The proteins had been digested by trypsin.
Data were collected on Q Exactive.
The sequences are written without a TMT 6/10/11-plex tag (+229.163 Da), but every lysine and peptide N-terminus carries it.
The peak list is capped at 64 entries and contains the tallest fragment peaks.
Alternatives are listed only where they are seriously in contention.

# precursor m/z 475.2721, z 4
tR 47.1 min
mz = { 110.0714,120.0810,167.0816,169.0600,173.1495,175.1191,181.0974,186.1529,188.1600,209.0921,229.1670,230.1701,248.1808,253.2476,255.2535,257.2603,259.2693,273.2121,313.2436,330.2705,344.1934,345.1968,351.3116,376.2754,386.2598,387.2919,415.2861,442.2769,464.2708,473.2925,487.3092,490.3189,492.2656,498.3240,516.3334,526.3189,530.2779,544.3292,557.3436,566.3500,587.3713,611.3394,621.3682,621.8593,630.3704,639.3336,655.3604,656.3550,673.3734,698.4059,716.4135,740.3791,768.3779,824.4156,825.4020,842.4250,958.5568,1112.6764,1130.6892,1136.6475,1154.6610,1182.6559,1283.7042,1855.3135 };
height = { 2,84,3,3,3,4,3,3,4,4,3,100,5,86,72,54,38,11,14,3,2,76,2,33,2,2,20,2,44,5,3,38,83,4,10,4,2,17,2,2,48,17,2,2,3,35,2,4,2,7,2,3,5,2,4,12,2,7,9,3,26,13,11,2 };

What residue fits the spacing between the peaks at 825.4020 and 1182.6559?
Observed 357.2539, residue mass 357.2579, matched to lysine (K) with a TMT 6/10/11-plex tag.

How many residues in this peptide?
A total of 10 residues.

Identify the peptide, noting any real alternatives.
DFFEGKEPNK
Confidence: 0.99

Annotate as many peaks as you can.
376.2754 is y1 | 490.3189 is y2 | 587.3713 is y3 | 716.4135 is y4 | 1130.6892 is y6 | 630.3704 is y7++ | 345.1968 is b1 | 492.2656 is b2 | 639.3336 is b3 | 768.3779 is b4 | 825.4020 is b5 | 1182.6559 is b6 | 656.3550 is b7++ | 473.2925 is y2-NH3 | 698.4059 is y4-H2O | 1112.6764 is y6-H2O | 621.3682 is y7-H2O++ | 621.8593 is y7-NH3++ | 464.2708 is a2 | 611.3394 is a3 | 740.3791 is a4 | 1154.6610 is a6 | 387.2919 is int GK-CO | 415.2861 is int GK | 487.3092 is int KE | 526.3189 is int EGK-H2O | 544.3292 is int EGK | 673.3734 is int EGKE | 120.0810 is imm(F) | 230.1701 is tag ion

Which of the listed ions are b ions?
b1, b2, b3, b4, b5, b6 and b7.

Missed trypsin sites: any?
1 missed: after K6.

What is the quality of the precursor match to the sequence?
Theoretical m/z 475.2711; mass error +2.0 ppm.